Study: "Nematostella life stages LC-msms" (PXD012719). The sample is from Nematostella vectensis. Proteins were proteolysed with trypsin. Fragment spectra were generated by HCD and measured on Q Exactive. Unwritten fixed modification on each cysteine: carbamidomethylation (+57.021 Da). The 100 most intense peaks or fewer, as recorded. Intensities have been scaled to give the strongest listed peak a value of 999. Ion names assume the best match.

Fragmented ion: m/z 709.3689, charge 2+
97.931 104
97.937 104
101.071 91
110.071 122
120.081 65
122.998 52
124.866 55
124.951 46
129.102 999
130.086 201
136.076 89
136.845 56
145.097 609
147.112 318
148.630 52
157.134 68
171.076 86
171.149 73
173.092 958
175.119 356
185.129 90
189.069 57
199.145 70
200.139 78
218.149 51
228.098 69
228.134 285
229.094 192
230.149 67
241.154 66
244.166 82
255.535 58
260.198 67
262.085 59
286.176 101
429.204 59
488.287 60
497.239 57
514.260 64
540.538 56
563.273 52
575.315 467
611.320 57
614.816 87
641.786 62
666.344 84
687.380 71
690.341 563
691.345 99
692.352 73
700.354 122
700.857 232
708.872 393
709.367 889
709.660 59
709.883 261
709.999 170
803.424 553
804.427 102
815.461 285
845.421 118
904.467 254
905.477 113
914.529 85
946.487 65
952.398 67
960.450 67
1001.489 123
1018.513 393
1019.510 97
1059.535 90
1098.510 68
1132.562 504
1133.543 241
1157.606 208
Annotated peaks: 147.112 = y(1)+ +K; 260.198 = y(2)+ +I; 488.287 = y(4)+ +NN; 575.315 = y(5)+ +S; 690.341 = y(6)+ +D; 803.424 = y(7)+ +L; 904.467 = y(8)+ +T; 1018.513 = y(9)+ +N; 1132.562 = y(10)+ +N; 173.092 = b(2)+ +TA; 286.176 = b(3)+ +L; 514.260 = b(5)+ +NN; 129.102 = y(1)-H2O+; 130.086 = y(1)-NH3+; 1001.489 = y(9)-NH3+; 614.816 = y(11)-NH3++; 497.239 = b(5)-NH3+; 145.097 = a(2)+; 700.354 = precursor-H2O++; 700.857 = precursor-NH3++; 709.367 = precursor++; 157.134 = int. AL-CO; 185.129 = int. AL; 200.139 = int. LN-CO; 228.134 = int. LN; 229.094 = int. NN; 691.345 = y(6)+ 13C; 692.352 = y(6)+ 13C2; 804.427 = y(7)+ 13C; 905.477 = y(8)+ 13C; 1019.510 = y(9)+ 13C
Matches:
1. TALNNTLDSNNIK (99%)
Molecular formula: C58H100N18O23; Monoisotopic mass: 1416.7209 Da; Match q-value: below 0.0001; Protein match: WASH complex subunit strumpellin (NEMVEDRAFT_v1g105068, A7S567); Residues: 312-324; Observed mass: 1416.723 Da